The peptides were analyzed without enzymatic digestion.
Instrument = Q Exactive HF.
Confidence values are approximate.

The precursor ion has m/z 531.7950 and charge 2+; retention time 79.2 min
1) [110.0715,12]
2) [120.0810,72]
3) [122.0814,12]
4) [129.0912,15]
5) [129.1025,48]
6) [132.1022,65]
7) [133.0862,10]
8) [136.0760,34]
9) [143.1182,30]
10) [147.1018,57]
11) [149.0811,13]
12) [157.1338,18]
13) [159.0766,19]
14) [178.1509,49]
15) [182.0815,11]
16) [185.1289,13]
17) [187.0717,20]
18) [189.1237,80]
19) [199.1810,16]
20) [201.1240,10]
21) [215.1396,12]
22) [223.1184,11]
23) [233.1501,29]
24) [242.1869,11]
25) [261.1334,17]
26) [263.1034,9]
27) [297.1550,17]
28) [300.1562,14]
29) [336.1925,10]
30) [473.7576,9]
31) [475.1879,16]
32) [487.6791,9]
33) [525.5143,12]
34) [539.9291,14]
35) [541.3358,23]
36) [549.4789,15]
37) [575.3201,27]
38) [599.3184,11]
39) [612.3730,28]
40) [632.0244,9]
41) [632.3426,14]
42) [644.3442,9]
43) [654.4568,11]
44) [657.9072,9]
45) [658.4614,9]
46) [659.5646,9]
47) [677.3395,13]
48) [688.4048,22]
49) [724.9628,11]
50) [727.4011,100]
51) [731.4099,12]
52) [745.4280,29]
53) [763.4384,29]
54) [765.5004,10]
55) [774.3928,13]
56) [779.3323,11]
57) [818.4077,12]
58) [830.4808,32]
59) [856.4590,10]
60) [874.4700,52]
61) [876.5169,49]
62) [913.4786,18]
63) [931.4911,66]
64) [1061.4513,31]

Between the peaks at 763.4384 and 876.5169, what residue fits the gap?
They sit 113.0785 apart, and that matches leucine or isoleucine (L/I) (residue mass 113.0841).

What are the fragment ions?
132.1022 is y1, 189.1237 is y2, 336.1925 is y3, 763.4384 is y7, 876.5169 is y8, 187.0717 is b2, 300.1562 is b3, 541.3358 is b5, 612.3730 is b6, 727.4011 is b7, 874.4700 is b8, 931.4911 is b9, 745.4280 is y7-H2O, 856.4590 is b8-H2O, 913.4786 is b9-H2O, 159.0766 is a2, 157.1338 is internal LA-CO, 185.1289 is internal LA, 242.1869 is internal LK, 263.1034 is internal DF, 120.0810 is immonium F

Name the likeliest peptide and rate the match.
GELKLADFGL
Probability correct: 0.99
Other candidates: none

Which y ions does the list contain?
y1, y2, y3, y7 and y8.

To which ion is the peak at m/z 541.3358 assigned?
Identity of m/z 541.3358: b5 - the first 5 residues (GELKL), charge 1+.

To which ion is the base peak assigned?
The ion b7 gives the peak at m/z 727.4011; it corresponds to the first 7 residues (GELKLAD), charge 1+.